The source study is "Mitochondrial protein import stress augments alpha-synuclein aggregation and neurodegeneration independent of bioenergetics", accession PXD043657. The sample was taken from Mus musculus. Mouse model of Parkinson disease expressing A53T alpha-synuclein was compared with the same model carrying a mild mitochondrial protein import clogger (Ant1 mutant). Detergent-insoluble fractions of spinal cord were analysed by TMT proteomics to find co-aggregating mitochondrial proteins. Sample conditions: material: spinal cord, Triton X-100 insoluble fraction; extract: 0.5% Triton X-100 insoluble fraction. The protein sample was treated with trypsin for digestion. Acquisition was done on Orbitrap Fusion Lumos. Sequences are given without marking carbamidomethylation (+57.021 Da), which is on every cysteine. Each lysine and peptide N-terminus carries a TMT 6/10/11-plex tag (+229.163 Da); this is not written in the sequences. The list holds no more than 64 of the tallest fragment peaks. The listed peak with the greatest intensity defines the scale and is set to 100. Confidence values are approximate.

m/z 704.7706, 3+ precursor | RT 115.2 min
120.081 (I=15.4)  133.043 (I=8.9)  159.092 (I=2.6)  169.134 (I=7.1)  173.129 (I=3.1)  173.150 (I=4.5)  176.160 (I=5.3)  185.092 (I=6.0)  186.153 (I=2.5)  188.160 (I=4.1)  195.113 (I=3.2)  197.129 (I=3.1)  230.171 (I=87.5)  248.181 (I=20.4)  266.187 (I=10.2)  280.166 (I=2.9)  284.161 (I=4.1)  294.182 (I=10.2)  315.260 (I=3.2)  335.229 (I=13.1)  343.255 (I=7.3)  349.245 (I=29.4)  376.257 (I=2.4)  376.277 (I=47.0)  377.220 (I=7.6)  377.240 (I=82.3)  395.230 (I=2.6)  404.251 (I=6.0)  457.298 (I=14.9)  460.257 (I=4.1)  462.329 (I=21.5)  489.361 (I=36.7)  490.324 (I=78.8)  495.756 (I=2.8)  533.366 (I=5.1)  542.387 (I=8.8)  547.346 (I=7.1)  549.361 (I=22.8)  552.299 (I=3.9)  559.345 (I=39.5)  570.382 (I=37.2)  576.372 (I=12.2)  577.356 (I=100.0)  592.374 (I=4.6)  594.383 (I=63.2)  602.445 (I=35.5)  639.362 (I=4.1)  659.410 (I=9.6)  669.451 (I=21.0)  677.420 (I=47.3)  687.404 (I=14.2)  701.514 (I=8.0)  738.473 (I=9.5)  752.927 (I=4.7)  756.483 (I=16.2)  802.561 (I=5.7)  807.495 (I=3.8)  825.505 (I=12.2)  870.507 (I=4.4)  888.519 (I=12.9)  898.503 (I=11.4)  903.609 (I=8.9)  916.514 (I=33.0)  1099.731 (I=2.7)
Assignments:
* 133.043 = imm C(cam)
* 230.171 = tag ion
* 294.182 = PPV internal
* 315.260 = a1
* 343.255 = b1
* 376.277 = y1
* 395.230 = PPVT internal
* 457.298 = b2
* 489.361 = y2
* 542.387 = a3
* 570.382 = b3
* 602.445 = y3
* 669.451 = b4
* 701.514 = y4
* 738.473 = b5-H2O
* 756.483 = b5
* 802.561 = y5
* 888.519 = a6
* 898.503 = b6-H2O
* 903.609 = y6
* 916.514 = b6
* 1099.731 = y8
Matches:
1. LNIVSCPPVTTVLIK: 99%
Chemical formula: C91[13C]8H172N20[15N]2O25S; Calculated mass: 2111.2794 Da; Error: +5.0 ppm; Intensity explained: 38%; Protein match: Amyloid-beta A4 precursor protein-binding family A member 2 (Apba2, P98084); Protein positions: 650-664; Organism: Mus musculus; Residues the ladder does not order: P8-V9